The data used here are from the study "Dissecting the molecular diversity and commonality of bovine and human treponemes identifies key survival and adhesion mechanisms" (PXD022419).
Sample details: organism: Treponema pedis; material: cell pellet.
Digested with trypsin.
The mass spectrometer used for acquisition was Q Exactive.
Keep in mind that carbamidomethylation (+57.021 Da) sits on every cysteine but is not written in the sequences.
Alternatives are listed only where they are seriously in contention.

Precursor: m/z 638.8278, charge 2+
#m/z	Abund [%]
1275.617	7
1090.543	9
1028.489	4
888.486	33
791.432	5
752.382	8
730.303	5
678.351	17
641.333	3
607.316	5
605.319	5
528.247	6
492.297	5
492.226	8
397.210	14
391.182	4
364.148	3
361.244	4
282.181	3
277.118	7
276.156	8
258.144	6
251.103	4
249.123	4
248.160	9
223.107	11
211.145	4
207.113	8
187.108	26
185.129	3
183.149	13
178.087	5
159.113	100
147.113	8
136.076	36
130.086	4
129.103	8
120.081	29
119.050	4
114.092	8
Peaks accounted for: 129.10 = y1-H2O | 130.09 = y1-NH3 | 147.11 = y1 | 159.11 = a2 | 183.15 = int PI-CO | 185.13 = int IA | 187.11 = b2 | 211.15 = int PI | 248.16 = y2 | 282.18 = int PIA | 361.24 = y3 | 397.21 = int DPIA | 528.25 = int PIADM | 607.32 = y5 | 641.33 = int PIADML | 678.35 = y6 | 791.43 = y7 | 888.49 = y8 | 1090.54 = y10
Plausible peptides:
1. SVSDPIADMLTK, probability 99%
Mods: none; Theoretical neutral mass: 1275.6381 Da; Mass error: +2.3 ppm; Share of listed intensity explained: 61%; Protein match: Small ribosomal subunit protein uS8 (rpsH, A0A7W8GAU4); Location: 2-13; Observed mass: 1275.641 Da; Stretches of unproven order: S1-V2, S3-D4, D8-M9
Probable second peptide in the scan: YSFEFLTDEK (2+, m/z 639.80): 251.10 = b2 | 276.16 = y2 | 391.18 = y3 | 605.32 = y5 | 752.38 = y6 | 1028.49 = y8